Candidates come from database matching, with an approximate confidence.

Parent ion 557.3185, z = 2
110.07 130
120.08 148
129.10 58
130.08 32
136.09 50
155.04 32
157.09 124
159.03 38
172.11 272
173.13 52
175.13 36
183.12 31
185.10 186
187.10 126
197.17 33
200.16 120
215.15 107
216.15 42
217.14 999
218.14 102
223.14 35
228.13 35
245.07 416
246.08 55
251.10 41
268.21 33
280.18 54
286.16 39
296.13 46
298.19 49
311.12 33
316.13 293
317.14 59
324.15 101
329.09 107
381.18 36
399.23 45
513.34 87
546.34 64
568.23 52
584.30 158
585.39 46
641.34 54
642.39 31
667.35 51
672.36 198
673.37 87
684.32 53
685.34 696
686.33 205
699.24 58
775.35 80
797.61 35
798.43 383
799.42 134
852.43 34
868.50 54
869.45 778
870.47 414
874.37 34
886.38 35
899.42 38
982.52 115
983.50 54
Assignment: MLAITANTLR[Label:13C(6)15N(4)]
Assignment confidence: almost certain
Modified residues: a heavy SILAC label on R10 | Molecular formula: C41[13C]6H86N10[15N]4O14S | Theoretical neutral mass: 1112.6251 Da | Explained intensity: 63% | Bonds covered: 8 of 9 | Source protein: Dynamin-like GTPase OPA1, mitochondrial (OPA1, O60313) | Species: Homo sapiens | Precursor neutral mass: 1112.622 Da | Residues whose order the peaks leave open: T8-L9
Peak labels: y1+ at 185.10, a2+ at 217.14, b2+ at 245.07, y2-H2O+ at 280.18, b3+ at 316.13, y3-H2O+ at 381.18, y3+ at 399.23, y4+ at 513.34, y5+ at 584.30, y5+ M+1 at 585.39, y6-H2O+ at 667.35, y6+ at 685.34, y6+ M+1 at 686.33, y7+ at 798.43, y7+ M+1 at 799.42, y8-NH3+ at 852.43, y8+ at 869.45, y8+ M+1 at 870.47, y9+ at 982.52, y9+ M+1 at 983.50

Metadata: Species sampled: Homo sapiens. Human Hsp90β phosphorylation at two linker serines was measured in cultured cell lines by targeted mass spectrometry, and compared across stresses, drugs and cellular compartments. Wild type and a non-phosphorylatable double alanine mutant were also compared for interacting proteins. The instrument in this experiment was Orbitrap Fusion. Fragment m/z values are accurate only to about 0.5.